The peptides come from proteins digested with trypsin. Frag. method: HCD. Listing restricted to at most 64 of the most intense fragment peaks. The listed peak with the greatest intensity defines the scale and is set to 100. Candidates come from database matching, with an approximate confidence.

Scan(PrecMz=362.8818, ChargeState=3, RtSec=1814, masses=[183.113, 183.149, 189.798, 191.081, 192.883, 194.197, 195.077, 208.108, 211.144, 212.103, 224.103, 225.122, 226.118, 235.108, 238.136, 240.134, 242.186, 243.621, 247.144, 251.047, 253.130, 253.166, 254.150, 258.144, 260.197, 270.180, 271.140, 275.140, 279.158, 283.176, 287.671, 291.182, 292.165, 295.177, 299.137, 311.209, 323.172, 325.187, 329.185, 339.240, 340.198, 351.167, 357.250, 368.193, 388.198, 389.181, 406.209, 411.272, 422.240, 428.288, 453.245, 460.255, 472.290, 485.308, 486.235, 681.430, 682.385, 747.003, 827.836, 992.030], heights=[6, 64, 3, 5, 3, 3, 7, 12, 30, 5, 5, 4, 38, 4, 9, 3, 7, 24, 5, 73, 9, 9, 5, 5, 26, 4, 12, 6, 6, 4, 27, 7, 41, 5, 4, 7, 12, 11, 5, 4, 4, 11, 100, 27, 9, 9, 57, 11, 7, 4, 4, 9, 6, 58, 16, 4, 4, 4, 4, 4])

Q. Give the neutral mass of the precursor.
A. From (m/z − 1.00728) × 3 we get 1085.624 Da.

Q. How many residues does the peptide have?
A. 10 amino acid residues.

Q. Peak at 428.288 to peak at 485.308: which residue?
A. The peaks are 57.020 apart, matching glycine (G) with residue mass 57.021.

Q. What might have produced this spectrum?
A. YKNPVGAPLK
Confidence in the match: confident, 99%
Lower-ranked matches: none close

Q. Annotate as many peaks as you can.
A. 183.15: internal-PL-CO; 211.14: internal-PL; 212.10: internal-NP; 226.12: internal-GAP; 242.19: y2-H2O; 243.62: b4-NH3(2+); 254.15: internal-PVG; 260.20: y2; 275.14: b2-NH3; 292.17: b2; 325.19: internal-PVGA; 339.24: y3-H2O; 340.20: internal-KNP; 357.25: y3; 368.19: internal-NPVG; 388.20: b3-H2O; 389.18: b3-NH3; 406.21: b3; 422.24: internal-PVGAP; 428.29: y4; 485.31: y5; 486.24: b4-NH3; 681.43: y7

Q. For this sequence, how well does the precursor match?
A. That is an error of +0.2 ppm, since the calculated m/z is 362.8817.

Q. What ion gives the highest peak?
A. At m/z 357.250: y3, corresponding to the last 3 residues (PLK), charge 1+.

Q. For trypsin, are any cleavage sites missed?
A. Missed cleavages: 1; C-terminal to K2.